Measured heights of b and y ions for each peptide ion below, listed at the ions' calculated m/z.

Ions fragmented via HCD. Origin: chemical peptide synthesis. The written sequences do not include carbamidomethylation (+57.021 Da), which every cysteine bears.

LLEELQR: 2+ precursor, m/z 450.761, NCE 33
175.119 14 y1
227.175 11 b2
303.178 6 y2
356.218 1 b3
394.219 1 y6++
416.262 14 y3
485.261 1 b4
545.304 27 y4
598.345 1 b5
674.347 100 y5
787.431 50 y6

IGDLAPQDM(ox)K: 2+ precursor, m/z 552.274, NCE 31
147.113 25 y1
171.113 23 b2
286.140 85 b3
294.148 16 y2
317.647 7 y5++
399.224 3 b4
409.175 16 y3
470.261 9 b5
495.732 1 y9++
537.234 6 y4
634.286 100 y5
705.324 35 y6
818.408 13 y7
933.435 11 y8
990.456 30 y9

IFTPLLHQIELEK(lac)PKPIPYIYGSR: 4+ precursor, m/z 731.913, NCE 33
175.119 6 y1
241.622 2 y4++
261.160 48 b2
319.172 9 y3
362.207 13 b3
428.222 10 y7++
459.260 2 b4
482.236 29 y4
533.290 2 y9++
595.320 18 y5
597.338 4 y10++
621.340 3 y15+++
645.864 9 y11++
745.922 20 y12++
747.407 17 y18+++
758.383 10 y6
785.102 8 y19+++
810.443 5 y13++
822.797 7 y20+++
855.148 52 y21+++
855.436 30 y7
866.488 2 b14++
866.985 10 y14++
888.830 38 y22+++
931.507 18 y15++
937.853 6 y23+++
968.520 3 y8
988.049 24 y16++
1035.604 3 b17++
1052.078 30 y17++
1065.573 100 y9
1120.607 45 y18++
1177.149 14 y19++
1192.672 5 b10
1193.668 8 y10
1233.691 6 y20++
1282.218 6 y21++
1290.720 46 y11
1375.762 8 b23++
1434.799 3 b12
1490.837 5 y12
1619.879 3 y13
1634.915 2 b13